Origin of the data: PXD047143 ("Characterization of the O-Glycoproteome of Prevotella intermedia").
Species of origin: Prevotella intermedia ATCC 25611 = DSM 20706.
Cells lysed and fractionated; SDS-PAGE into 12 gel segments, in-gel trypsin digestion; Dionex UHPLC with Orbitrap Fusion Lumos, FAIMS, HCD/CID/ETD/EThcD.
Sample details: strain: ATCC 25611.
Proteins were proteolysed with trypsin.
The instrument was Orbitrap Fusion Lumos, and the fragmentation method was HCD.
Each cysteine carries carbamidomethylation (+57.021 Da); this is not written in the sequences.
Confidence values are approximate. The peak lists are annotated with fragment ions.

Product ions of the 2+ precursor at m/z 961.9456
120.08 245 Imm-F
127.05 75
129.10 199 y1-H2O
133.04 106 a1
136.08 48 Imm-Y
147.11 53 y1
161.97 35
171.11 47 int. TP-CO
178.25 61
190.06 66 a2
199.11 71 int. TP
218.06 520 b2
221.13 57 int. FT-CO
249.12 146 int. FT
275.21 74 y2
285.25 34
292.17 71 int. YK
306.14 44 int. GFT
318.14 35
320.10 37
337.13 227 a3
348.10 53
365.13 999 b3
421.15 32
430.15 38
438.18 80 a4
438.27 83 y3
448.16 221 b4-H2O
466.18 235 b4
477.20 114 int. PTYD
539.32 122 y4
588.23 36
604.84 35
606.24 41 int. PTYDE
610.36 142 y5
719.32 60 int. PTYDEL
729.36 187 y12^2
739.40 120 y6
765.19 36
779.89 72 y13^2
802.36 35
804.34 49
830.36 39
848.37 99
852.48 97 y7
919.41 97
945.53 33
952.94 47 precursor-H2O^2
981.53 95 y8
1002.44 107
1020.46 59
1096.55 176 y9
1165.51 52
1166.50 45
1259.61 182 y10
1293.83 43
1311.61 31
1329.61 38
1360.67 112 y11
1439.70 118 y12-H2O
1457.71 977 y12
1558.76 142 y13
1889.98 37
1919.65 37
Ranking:
* CGFTPTYDELEATYKK (0.99)
Modified residues: only the fixed ones
Molecular formula: C86H127N19O29S
Monoisotopic mass: 1921.8768 Da
Precursor error: -0.1 ppm
Explained intensity: 83%
Bonds covered: 14 of 15
Neutral mass: 1921.877 Da
Residues whose order the peaks leave open: C1-G2